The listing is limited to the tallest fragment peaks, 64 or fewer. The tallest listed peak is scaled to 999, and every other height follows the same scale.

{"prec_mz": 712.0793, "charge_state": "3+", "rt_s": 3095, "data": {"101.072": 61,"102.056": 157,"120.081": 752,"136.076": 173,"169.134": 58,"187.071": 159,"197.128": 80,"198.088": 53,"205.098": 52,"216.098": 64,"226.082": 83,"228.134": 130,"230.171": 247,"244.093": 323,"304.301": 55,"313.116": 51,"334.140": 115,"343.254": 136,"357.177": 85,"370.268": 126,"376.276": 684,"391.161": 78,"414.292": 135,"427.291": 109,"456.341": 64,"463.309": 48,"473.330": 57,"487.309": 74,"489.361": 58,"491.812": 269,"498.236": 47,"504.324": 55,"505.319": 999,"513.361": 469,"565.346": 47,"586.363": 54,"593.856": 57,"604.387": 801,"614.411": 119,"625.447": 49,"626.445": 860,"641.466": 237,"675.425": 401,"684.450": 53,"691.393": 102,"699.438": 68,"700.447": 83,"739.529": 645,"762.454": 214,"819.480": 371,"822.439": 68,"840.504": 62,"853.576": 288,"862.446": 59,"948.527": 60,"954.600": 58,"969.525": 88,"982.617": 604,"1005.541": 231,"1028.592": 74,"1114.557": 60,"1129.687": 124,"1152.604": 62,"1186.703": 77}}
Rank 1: [+229.1629]-IAVILNEFGEGSAVEK[+229.1629] - 99%
Molecular formula: C91[13C]8H162N20[15N]2O29
Theoretical neutral mass: 2133.2087 Da
Bond coverage: 15 of 15
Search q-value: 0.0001
Residues the ladder does not order: none
Ions assigned: 102.056 = Imm-E; 120.081 = Imm-F; 187.071 = GE internal; 198.088 = GSA-H2O internal; 205.098 = FG internal; 216.098 = GSA internal; 226.082 = NE-H2O internal; 228.134 = LN internal; 230.171 = intact tag; 244.093 = NE internal; 334.140 = EFG internal; 343.254 = b1; 357.177 = LNE internal; 376.276 = y1; 391.161 = NEF internal; 414.292 = b2; 487.309 = y2-H2O; 505.319 = y2; 513.361 = b3; 604.387 = y3; 626.445 = b4; 675.425 = y4; 739.529 = b5; 762.454 = y5; 819.480 = y6; 853.576 = b6; 948.527 = y7; 982.617 = b7; 1005.541 = y8; 1129.687 = b8; 1152.604 = y9; 1186.703 = b9

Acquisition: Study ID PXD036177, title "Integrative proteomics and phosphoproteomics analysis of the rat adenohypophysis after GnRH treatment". Origin (species): Rattus norvegicus. Conditions of this sample: material: adenohypophysis; multiplexed conditions: negative control and GnRH (gonadorelin) treated. Proteolysis: trypsin. Fragment spectra were generated by HCD and measured on Q Exactive HF.